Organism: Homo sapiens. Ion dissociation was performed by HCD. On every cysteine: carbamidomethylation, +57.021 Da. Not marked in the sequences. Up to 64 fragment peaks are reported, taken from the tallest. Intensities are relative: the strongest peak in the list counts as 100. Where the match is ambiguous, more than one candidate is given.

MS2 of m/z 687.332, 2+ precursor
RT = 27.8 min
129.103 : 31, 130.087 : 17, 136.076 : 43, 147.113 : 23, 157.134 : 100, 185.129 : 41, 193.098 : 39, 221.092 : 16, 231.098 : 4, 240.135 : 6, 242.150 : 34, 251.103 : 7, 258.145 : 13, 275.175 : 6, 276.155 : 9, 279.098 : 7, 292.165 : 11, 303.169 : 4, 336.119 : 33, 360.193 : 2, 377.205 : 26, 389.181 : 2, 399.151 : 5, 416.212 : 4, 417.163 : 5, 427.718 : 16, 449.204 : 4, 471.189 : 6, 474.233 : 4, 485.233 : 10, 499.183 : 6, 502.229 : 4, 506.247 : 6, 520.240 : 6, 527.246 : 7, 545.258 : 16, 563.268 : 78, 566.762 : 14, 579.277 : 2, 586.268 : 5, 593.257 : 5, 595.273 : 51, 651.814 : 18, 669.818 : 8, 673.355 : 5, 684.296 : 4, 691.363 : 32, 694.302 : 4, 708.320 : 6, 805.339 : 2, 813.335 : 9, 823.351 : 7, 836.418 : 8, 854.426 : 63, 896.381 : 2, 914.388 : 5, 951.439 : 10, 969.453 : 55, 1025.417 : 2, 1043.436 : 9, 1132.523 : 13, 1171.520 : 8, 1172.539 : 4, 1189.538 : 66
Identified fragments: 129.103 (y1-H2O+), 130.087 (y1-NH3+), 136.076 (Y immonium), 147.113 (y1+), 157.134 (a2+), 185.129 (b2+), 193.098 (internal-GY-CO), 221.092 (internal-GY), 231.098 (internal-ET), 242.150 (b3+), 251.103 (internal-YD-CO), 258.145 (y2-H2O+), 276.155 (y2+), 279.098 (internal-YD), 292.165 (internal-YK), 336.119 (internal-GYD), 377.205 (y3+), 416.212 (internal-KGET), 417.163 (internal-GETE), 427.718 (y7++), 449.204 (internal-LGYD), 485.233 (y8++), 499.183 (internal-GYDY), 502.229 (b5-H2O+), 506.247 (y4+), 520.240 (b5+), 545.258 (y5-H2O+), 563.268 (y5+), 566.762 (y9++), 586.268 (y10-H2O++), 595.273 (y10++), 651.814 (y11++), 673.355 (y6-H2O+), 691.363 (y6+), 836.418 (y7-H2O+), 854.426 (y7+), 951.439 (y8-H2O+), 969.453 (y8+), 1132.523 (y9+), 1171.520 (y10-H2O+), 1189.538 (y10+)
Peptide candidates:
  ALGYDYKGETEK	0.99
Chemical formula: C61H92N14O22; Calculated mass: 1372.6511 Da; Protein match: Hematopoietic lineage cell-specific protein (HCLS1, P14317); Protein positions: 172-183; Precursor neutral mass: 1372.649 Da